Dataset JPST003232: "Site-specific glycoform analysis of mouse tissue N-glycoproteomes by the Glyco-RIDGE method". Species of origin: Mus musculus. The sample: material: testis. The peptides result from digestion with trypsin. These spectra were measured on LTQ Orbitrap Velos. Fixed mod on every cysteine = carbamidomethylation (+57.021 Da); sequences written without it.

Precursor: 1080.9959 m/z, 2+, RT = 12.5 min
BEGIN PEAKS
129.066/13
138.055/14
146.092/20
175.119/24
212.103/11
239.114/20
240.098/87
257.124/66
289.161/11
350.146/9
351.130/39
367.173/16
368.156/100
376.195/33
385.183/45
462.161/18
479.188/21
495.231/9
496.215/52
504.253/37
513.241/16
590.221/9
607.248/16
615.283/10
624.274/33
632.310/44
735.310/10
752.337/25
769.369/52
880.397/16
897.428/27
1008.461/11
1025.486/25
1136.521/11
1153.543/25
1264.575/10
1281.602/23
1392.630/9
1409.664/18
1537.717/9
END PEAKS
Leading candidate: [Gln->pyro-Glu]-QQQQQQQQQQQHQQSNR, probability 0.99
Mods: cyclisation to pyroglutamate on the N-terminus
Calculated mass: 2159.9805 Da
Bond coverage: 15 of 16
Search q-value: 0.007
Source protein: GRB10-interacting GYF protein 2 (Gigyf2, Q6Y7W8)
Residues: 1018-1034
Annotated peaks: 175.119 -> y1; 289.161 -> y2; 376.195 -> y3; 504.253 -> y4; 632.310 -> y5; 769.369 -> y6; 897.428 -> y7; 1025.486 -> y8; 513.241 -> y8(2+); 1153.543 -> y9; 1281.602 -> y10; 1409.664 -> y11; 1537.717 -> y12; 240.098 -> b2; 368.156 -> b3; 496.215 -> b4; 624.274 -> b5; 752.337 -> b6; 880.397 -> b7; 1264.575 -> b10; 1392.630 -> b11; 615.283 -> y5-NH3; 350.146 -> b3-H2O; 351.130 -> b3-NH3; 479.188 -> b4-NH3; 607.248 -> b5-NH3; 735.310 -> b6-NH3; 212.103 -> a2; 257.124 -> internal-QQ; 385.183 -> internal-QQQ